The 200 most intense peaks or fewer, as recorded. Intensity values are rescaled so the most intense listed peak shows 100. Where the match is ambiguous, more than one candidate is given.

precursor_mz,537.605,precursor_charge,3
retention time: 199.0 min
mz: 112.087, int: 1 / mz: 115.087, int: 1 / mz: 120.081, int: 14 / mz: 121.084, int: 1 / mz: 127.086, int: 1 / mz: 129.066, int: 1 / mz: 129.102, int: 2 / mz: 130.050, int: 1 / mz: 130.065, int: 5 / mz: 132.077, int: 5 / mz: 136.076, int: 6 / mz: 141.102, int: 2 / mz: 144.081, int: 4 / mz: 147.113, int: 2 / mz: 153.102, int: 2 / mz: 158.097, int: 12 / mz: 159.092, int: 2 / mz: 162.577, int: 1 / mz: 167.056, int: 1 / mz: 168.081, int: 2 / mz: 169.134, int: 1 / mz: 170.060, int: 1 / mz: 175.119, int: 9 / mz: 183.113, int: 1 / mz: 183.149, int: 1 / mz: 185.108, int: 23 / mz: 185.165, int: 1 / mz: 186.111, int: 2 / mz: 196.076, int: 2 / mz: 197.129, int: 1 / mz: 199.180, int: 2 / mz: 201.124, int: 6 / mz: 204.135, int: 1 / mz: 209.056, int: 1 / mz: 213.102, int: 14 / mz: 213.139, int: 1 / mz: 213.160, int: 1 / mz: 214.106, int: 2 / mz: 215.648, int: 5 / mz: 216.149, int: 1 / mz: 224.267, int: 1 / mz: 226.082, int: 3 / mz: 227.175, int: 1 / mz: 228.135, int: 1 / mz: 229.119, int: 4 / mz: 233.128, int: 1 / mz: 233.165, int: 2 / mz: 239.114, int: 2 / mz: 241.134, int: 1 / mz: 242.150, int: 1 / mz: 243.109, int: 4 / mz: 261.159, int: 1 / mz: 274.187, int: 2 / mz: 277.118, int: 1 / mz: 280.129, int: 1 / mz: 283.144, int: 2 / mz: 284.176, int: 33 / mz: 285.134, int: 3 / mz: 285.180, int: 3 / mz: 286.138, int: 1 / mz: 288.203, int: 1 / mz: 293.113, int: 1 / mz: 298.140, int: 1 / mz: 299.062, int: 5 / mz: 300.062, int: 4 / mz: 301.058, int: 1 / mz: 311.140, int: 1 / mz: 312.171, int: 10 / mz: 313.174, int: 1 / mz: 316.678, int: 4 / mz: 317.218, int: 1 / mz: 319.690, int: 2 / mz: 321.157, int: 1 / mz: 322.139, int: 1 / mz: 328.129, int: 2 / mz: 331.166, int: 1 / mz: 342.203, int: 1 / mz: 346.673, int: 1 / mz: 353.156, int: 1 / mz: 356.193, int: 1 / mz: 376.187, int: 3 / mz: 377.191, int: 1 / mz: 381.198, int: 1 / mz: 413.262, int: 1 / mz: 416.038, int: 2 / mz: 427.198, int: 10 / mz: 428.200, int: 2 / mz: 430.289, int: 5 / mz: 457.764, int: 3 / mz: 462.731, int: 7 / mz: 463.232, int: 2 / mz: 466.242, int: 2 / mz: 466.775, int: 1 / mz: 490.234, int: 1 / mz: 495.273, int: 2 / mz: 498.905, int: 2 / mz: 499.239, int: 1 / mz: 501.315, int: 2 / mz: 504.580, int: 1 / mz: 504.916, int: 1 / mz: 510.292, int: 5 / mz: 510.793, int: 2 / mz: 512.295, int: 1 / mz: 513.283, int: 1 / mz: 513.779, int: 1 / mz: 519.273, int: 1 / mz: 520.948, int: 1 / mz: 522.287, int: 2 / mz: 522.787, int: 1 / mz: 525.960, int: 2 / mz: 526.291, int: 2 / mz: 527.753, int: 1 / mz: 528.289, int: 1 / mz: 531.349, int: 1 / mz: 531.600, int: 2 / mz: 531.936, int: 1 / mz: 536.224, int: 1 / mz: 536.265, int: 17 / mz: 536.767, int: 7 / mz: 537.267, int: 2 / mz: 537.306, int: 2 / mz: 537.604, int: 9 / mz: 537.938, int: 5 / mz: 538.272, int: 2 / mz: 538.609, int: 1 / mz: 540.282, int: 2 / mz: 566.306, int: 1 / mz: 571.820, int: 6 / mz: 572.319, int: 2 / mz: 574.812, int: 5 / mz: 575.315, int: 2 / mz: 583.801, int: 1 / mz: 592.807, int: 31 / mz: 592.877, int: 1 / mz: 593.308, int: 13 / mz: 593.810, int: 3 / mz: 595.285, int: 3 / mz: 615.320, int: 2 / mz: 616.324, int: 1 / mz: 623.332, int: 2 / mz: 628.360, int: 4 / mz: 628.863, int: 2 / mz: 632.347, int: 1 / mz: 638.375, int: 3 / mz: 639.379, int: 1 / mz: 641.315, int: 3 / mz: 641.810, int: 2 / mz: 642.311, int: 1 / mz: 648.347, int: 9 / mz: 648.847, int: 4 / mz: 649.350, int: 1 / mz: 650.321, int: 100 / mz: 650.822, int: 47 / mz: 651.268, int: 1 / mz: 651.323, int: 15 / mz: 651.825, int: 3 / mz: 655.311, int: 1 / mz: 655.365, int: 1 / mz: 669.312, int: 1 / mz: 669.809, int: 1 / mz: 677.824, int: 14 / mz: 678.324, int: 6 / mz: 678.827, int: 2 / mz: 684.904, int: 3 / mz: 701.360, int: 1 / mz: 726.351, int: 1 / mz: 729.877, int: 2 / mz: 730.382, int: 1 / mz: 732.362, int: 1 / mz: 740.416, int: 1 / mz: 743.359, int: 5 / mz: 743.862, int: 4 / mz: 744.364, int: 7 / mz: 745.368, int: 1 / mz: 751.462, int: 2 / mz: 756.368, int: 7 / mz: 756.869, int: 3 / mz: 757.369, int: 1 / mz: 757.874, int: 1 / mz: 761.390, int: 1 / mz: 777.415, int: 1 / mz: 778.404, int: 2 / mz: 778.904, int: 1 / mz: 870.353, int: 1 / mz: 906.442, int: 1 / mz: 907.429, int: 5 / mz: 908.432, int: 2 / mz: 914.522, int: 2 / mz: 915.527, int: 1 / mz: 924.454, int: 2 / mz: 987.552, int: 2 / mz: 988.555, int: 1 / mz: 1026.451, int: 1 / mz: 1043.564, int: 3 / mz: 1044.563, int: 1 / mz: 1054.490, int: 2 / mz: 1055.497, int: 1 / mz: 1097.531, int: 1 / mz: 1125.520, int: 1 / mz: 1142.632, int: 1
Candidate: (+26.02)-VWDLFYESDRVR
Confidence: fairly confident
Theoretical neutral mass: 1609.7889 Da
Bonds covered: 10 of 11
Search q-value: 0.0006
Taxon: Drosophila melanogaster
Precursor neutral mass: 1609.793 Da
Order taken from the database: S8-D9
Interpreted peaks: 650.321 = y10^2, 650.822 = y10^2+i, 284.176 = a2, 592.807 = y9^2, 651.323 = y10^2+2i, 120.081 = Imm-F, 593.308 = y9^2+i, 427.198 = b3, 312.171 = b2, 537.604 = precursor^3, 175.119 = y1, 462.731 = y7^2, 744.364 = y6-NH3, 136.076 = Imm-Y, 201.124 = internal DL-CO, 430.289 = y3, 537.938 = precursor^3+i, 743.359 = y11^2, 907.429 = y7-NH3, 215.648 = y3^2, 316.678 = y5^2, 229.119 = internal DL, 743.862 = y11^2+i, 593.810 = y9^2+2i, 285.180 = a2+i, 376.187 = internal DLF, 651.825 = y10^2+3i, 641.315 = y10-H2O^2, 540.282 = b4, 615.320 = y5-NH3, 463.232 = y7^2+i, 538.272 = precursor^3+2i, 159.092 = Imm-W, 531.600 = precursor-H2O^3, 428.200 = b3+i, 1054.490 = y8-NH3, 274.187 = y2, 908.432 = y7-NH3+i, 283.144 = internal FY-CO, 233.165 = internal LF-CO, 924.454 = y7, 313.174 = b2+i, 632.347 = y5, 906.442 = y7-H2O, 761.390 = y6, 527.753 = y8-NH3^2, 1055.497 = y8-NH3+i, 311.140 = internal FY, 381.198 = y6^2, 583.801 = y9-H2O^2, 745.368 = y6-NH3+i, 112.087 = Imm-R-NH3, 669.312 = b10^2, 413.262 = y3-NH3, 616.324 = y5-NH3+i, 121.084 = Imm-F+i, 538.609 = precursor^3+3i, 531.936 = precursor-H2O^3+i, 293.113 = internal YE, 377.191 = internal DLF+i, 528.289 = y4-NH3, 216.149 = y3^2+i, 669.809 = b10^2+i, 261.159 = internal LF

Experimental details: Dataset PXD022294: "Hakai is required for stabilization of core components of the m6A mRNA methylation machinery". The biological source of the sample is Drosophila melanogaster. S2R+ cells depleted by dsRNA over 6 days, MG132 for 6 h before RIPA lysis; SILAC heavy/light lysates mixed 1:1, in-gel trypsin digestion, C18 StageTips; LC-MS/MS on Q Exactive Plus, MaxQuant quantification. Sample details: strain: S2R+; material: cells; genotype: control knockdown (lacZ dsRNA). Proteolytic enzyme: trypsin. Instrument and fragmentation method: Q Exactive Plus, HCD.